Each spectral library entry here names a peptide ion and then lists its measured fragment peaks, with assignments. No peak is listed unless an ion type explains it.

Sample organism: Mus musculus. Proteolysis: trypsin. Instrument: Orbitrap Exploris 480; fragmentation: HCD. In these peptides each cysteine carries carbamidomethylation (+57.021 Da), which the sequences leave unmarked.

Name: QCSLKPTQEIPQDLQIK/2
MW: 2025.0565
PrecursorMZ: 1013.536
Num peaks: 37
129.102 47 y1-H2O+
147.113 11 y1+
226.118 7 internal PQ
242.187 9 y2-H2O+
260.197 12 y2+
272.069 8 b2-NH3+
289.096 20 b2+
341.146 23 internal PQD
358.118 16 b3-H2O+
359.102 27 b3-NH3+
376.128 24 b3+
388.256 9 y3+
456.208 13 internal PTQE
472.184 7 b4-NH3+
489.211 12 b4+
501.340 21 y4+
569.293 17 internal PTQEI
582.287 26 internal PQDLQ
599.297 20 b5-H2O+
616.367 7 y5+
695.374 15 internal PQDLQI
769.435 8 y13++
824.447 8 y7-NH3+
841.478 100 y7+
954.560 11 y8+
1004.531 22 prec-H2O++
1005.026 41 prec-NH3++
1055.490 7 b9-NH3+
1072.511 5 b9+
1083.601 8 y9+
1167.585 10 b10-H2O+
1168.571 21 b10-NH3+
1185.592 23 b10+
1391.746 6 y12-H2O+
1392.743 6 y12-NH3+
1409.764 84 y12+
1537.854 9 y13+
Confidence: very high